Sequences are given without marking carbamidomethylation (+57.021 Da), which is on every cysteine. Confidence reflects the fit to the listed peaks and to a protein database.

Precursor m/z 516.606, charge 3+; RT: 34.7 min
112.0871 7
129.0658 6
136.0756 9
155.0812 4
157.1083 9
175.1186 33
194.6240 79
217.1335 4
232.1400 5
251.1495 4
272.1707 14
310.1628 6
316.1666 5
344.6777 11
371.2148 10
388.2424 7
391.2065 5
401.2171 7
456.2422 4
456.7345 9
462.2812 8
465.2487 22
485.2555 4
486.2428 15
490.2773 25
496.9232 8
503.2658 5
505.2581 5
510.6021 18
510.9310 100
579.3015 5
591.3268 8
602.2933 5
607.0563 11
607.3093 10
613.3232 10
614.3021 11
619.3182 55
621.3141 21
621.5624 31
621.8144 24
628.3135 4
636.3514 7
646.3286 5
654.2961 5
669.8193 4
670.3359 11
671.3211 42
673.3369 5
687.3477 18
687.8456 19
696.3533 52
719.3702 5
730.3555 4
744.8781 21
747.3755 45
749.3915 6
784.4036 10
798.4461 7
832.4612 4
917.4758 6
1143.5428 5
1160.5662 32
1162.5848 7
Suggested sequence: RFSVEQLGQDGRR
How sure: near certain, 99%
Mods: none; Molecular formula: C64H106N24O21; Calculated mass: 1546.7964 Da; Explained intensity: 74%; Bonds covered: 10 of 12; Source protein: Interleukin-12 receptor subunit beta-1 (IL12RB1, P42701); Species: Homo sapiens; Precursor neutral mass: 1546.796 Da
Fragment ions: 175.1186 is y1, 388.2424 is y3, 194.6240 is y3++, 503.2658 is y4, 316.1666 is y5++, 344.6777 is y6++, 401.2171 is y7++, 465.2487 is y8++, 579.3015 is y10++, 696.3533 is y12++, 391.2065 is b3, 490.2773 is b4, 619.3182 is b5, 310.1628 is b5++, 747.3755 is b6, 917.4758 is b8, 1160.5662 is b10, 687.3477 is b12++, 157.1083 is y1-H2O, 371.2148 is y3-NH3, 485.2555 is y4-H2O, 486.2428 is y4-NH3, 614.3021 is y5-NH3, 670.3359 is y6-H2O, 671.3211 is y6-NH3, 784.4036 is y7-NH3, 456.2422 is y8-H2O++, 456.7345 is y8-NH3++, 687.8456 is y12-NH3++, 602.2933 is b5-NH3, 730.3555 is b6-NH3, 1143.5428 is b10-NH3, 462.2812 is a4, 591.3268 is a5, 510.6021 is precursor-H2O+++, 510.9310 is precursor-NH3+++, 112.0871 is Imm-R-NH3

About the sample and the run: The sample analysed here came from Homo sapiens. Fragmentation was carried out by HCD.